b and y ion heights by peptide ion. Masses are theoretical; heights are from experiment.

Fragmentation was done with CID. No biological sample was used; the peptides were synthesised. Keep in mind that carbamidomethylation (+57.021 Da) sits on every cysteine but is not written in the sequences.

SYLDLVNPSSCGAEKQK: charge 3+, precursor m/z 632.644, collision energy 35
202.14(1) y3^2
251.10(107) b2
266.66(1) y4^2
275.17(2) y2
302.18(1) y5^2
364.19(47) b3
403.27(4) y3
454.22(2) y8^2
479.21(30) b4
532.31(1) y4
546.26(36) y10^2
592.30(69) b5
603.28(142) y11^2
603.35(142) y5
652.82(345) y12^2
660.37(5) y6
691.37(32) b6
709.36(136) y13^2
766.87(559) y14^2
805.41(6) b7
811.38(17) b15^2
820.40(3) y7
823.41(999) y15^2
875.41(47) b16^2
902.46(2) b8
904.95(5) y16^2
907.43(1) y8
989.49(2) b9
994.46(1) y9
1076.53(1) b10
1091.52(2) y10
1205.56(1) y11

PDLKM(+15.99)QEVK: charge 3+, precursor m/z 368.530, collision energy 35
147.11(135) y1
213.09(225) b2
227.64(10) b4^2
246.18(746) y2
252.14(4) y4^2
301.15(19) b5^2
325.66(165) y5^2
326.17(165) b3
375.22(18) y3
389.71(129) y6^2
429.70(457) b7^2
446.25(612) y7^2
454.27(84) b4
479.24(175) b8^2
503.77(999) y8^2
601.30(4) b5
650.32(50) y5
729.36(15) b6
778.41(6) y6
858.40(7) b7

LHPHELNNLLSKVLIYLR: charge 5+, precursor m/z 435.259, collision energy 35
144.61(3) y2^2
175.12(16) y1
205.44(1) b5^3
226.14(82) y3^2
243.13(7) b6^3
243.13(7) b4^2
251.15(14) b2
281.15(1) b7^3
282.68(11) y4^2
288.20(87) y2
302.20(2) y7^3
319.16(10) b8^3
331.21(2) y8^3
339.22(3) y5^2
356.86(236) b9^3
364.20(14) b6^2
368.91(45) y9^3
388.76(14) y6^2
394.55(166) b10^3
421.22(31) b7^2
423.56(14) b11^3
444.62(1) y11^3
451.27(221) y3
466.26(3) b12^3
478.24(999) b8^2
482.63(2) y12^3
485.26(2) b4
496.32(698) y8^2
499.28(65) b13^3
534.78(503) b9^2
536.98(420) b14^3
552.86(935) y9^2
563.34(6) y14^3
564.35(19) y4
574.67(123) b15^3
591.32(19) b10^2
609.03(7) y15^3
609.40(7) y10^2
614.30(5) b5
629.03(19) b16^3
634.84(4) b11^2
641.38(9) y16^3
666.42(1) y11^2
677.43(4) y5
687.07(1) y17^3
698.89(6) b12^2
723.45(1) y12^2
727.39(1) b6
748.42(27) b13^2
776.50(8) y6
779.99(1) y13^2
804.96(35) b14^2
841.43(1) b7
861.51(1) b15^2
955.47(1) b8

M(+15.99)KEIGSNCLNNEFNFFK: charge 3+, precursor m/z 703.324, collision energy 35
203.09(1) b3^2
221.13(2) y3^2
276.14(94) b2
278.15(6) y4^2
288.15(8) b5^2
294.18(291) y2
331.66(7) b6^2
388.68(98) b7^2
405.18(119) b3
416.21(8) y6^2
441.25(310) y3
468.70(423) b8^2
473.23(74) y7^2
518.26(370) b4
525.24(245) b9^2
530.25(168) y8^2
555.29(429) y4
575.29(148) b5
582.26(484) b10^2
586.79(119) y9^2
639.28(260) b11^2
662.32(221) b6
666.81(339) y10^2
702.36(3) y5
703.81(4) b12^2
767.34(64) y12^2
776.36(254) b7
777.34(318) b13^2
795.85(479) y13^2
831.40(441) y6
834.36(375) b14^2
852.40(182) y14^2
916.92(72) y15^2
936.39(247) b8
945.45(568) y7
980.96(33) y16^2
1049.48(192) b9
1059.49(999) y8
1163.52(44) b10
1172.57(188) y9
1277.56(9) b11
1332.60(23) y10
1406.60(7) b12
1446.65(1) y11

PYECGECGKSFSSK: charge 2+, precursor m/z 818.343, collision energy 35
234.14(42) y2
261.12(190) b2
321.18(235) y3
390.17(364) b3
450.72(64) y8^2
468.25(190) y4
515.24(10) y9^2
541.21(16) b9^2
543.75(35) y10^2
550.20(252) b4
555.28(728) y5
607.22(68) b5
623.76(358) y11^2
658.26(20) b11^2
683.37(126) y6
688.28(921) y12^2
701.77(30) b12^2
736.26(554) b6
740.39(466) y7
745.29(149) b13^2
769.82(999) y13^2
896.29(213) b7
900.42(836) y8
953.31(79) b8
1029.47(198) y9
1081.41(574) b9
1086.49(837) y10
1168.44(127) b10
1246.52(926) y11
1315.51(328) b11
1375.56(472) y12
1402.54(220) b12
1489.57(113) b13
1538.62(49) y13

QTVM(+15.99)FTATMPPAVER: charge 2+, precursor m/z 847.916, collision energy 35
304.16(20) y2
329.18(10) b3
400.21(14) y7^2
403.23(29) y3
474.27(27) y4
476.22(14) b4
486.25(19) y9^2
571.32(61) y5
610.31(49) y11^2
623.29(69) b5
668.37(999) y6
683.83(77) y12^2
724.33(55) b6
733.36(91) y13^2
795.37(37) b7
799.41(128) y7
896.42(34) b8
900.46(167) y8
971.50(99) y9
1027.46(188) b9
1072.55(76) y10
1124.51(15) b10
1219.61(44) y11
1221.56(7) b11
1292.60(31) b12
1366.65(30) y12
1391.67(14) b13
1465.72(15) y13
1520.71(16) b14
1566.77(4) y14

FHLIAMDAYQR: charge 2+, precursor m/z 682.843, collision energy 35
285.13(546) b2
303.18(20) y2
326.66(1) y5^2
357.19(1) b6^2
392.18(58) y6^2
398.22(687) b3
414.71(1) b7^2
450.23(3) b8^2
466.24(73) y3
484.24(11) y8^2
511.30(239) b4
537.28(185) y4
540.78(10) y9^2
582.34(231) b5
595.79(5) b10^2
609.31(196) y10^2
652.30(197) y5
713.38(142) b6
783.35(382) y6
828.41(127) b7
854.38(806) y7
899.44(69) b8
967.47(803) y8
1062.51(44) b9
1080.55(999) y9
1190.57(49) b10
1217.61(2) y10

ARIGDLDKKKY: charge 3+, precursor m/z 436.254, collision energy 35
171.12(8) b3^2
182.08(295) y1
219.64(3) y3^2
228.15(20) b2
257.14(72) b5^2
283.69(380) y4^2
310.18(90) y2
313.68(28) b6^2
341.20(96) y5^2
341.23(96) b3
371.20(37) b7^2
397.74(909) y6^2
398.25(373) b4
435.25(1) b8^2
438.27(12) y3
455.26(31) y7^2
499.29(346) b9^2
513.28(999) b5
540.31(61) y9^2
563.34(576) b10^2
566.37(84) y4
618.36(9) y10^2
626.36(116) b6
681.39(59) y5
741.39(269) b7
794.48(5) y6
869.48(54) b8
997.58(24) b9

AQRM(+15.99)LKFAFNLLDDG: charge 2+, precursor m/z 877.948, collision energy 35
306.09(5) y3
356.20(19) b3
419.18(20) y4
446.25(28) b7^2
503.24(43) b4
532.26(29) y5
555.30(17) b9^2
570.29(11) y10^2
612.32(43) b10^2
616.32(107) b5
626.83(5) y11^2
646.30(78) y6
668.86(107) b11^2
700.35(26) y12^2
725.41(170) b12^2
744.42(186) b6
778.40(98) y13^2
782.92(739) b13^2
793.37(85) y7
840.43(999) b14^2
842.43(75) y14^2
864.41(44) y8
891.49(73) b7
962.52(140) b8
1011.48(68) y9
1109.59(103) b9
1139.57(34) y10
1223.64(39) b10
1252.66(13) y11
1336.72(22) b11
1399.69(9) y12
1449.80(5) b12
1555.79(5) y13

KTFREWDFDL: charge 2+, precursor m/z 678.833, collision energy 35
230.15(5) b2
247.13(21) y2
377.22(3) b3
394.20(29) y3
424.72(14) b6^2
482.24(136) b7^2
509.22(6) y4
533.32(50) b4
555.77(203) b8^2
564.26(19) y8^2
613.29(999) b9^2
662.36(43) b5
695.30(11) y5
824.35(4) y6
848.44(78) b6
963.47(194) b7
980.45(14) y7
1110.54(45) b8
1127.52(58) y8
1225.56(9) b9
1228.56(141) y9

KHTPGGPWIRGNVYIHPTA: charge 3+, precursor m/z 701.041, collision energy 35
213.11(3) y4^2
261.15(3) b5^2
266.16(45) b2
288.16(165) y3
338.18(7) b7^2
351.18(8) y6^2
367.21(51) b3
425.21(45) y4
431.22(6) b8^2
464.26(21) b4
486.25(19) y9^2
521.28(12) b5
538.30(14) y5
564.30(14) y10^2
578.30(32) b6
594.33(61) b11^2
620.84(49) y11^2
651.35(37) b12^2
675.36(37) b7
701.36(3) y6
762.41(11) y13^2
782.41(15) b14^2
790.92(14) y14^2
800.43(12) y7
819.43(33) y15^2
838.95(164) b15^2
861.44(14) b8
867.96(999) y16^2
907.48(803) b16^2
914.47(29) y8
918.48(552) y17^2
971.49(16) y9
974.52(11) b9
987.01(144) y18^2
1006.53(11) b18^2
1127.60(17) y10
1187.64(5) b11
1240.68(2) y11
1301.69(2) b12
1563.82(1) b14
1734.91(1) y16

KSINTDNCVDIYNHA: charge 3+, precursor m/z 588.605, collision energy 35
171.08(3) y3^2
216.13(8) b2
222.13(5) b4^2
227.11(17) y2
272.66(11) b5^2
309.16(39) y5^2
329.22(18) b3
330.17(16) b6^2
341.16(45) y3
366.67(30) y6^2
387.19(44) b7^2
416.20(80) y7^2
443.26(35) b4
467.21(174) b8^2
496.22(60) y8^2
504.22(420) y4
516.74(182) b9^2
544.31(999) b5
553.24(340) y9^2
574.26(340) b10^2
610.75(15) y10^2
617.30(185) y5
630.80(96) b11^2
659.34(47) b6
661.28(31) y11^2
712.33(42) b12^2
718.30(46) y12^2
732.33(863) y6
769.35(35) b13^2
773.38(46) b7
774.84(23) y13^2
831.40(95) y7
933.41(88) b8
991.43(13) y8
1032.48(36) b9
1105.47(3) y9
1147.50(17) b10
1260.59(2) b11

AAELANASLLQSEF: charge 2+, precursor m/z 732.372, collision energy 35
272.12(54) b3
295.13(41) y2
382.16(219) y3
385.21(127) b4
456.25(374) b5
510.22(425) y4
570.29(267) b6
623.30(600) y5
641.33(999) b7
736.39(8) y6
823.42(985) y7
841.44(481) b9
894.46(365) y8
954.53(680) b10
1008.50(532) y9
1079.54(193) y10
1082.58(696) b11
1169.62(128) b12
1192.62(114) y11
1298.66(183) b13
1321.66(2) y12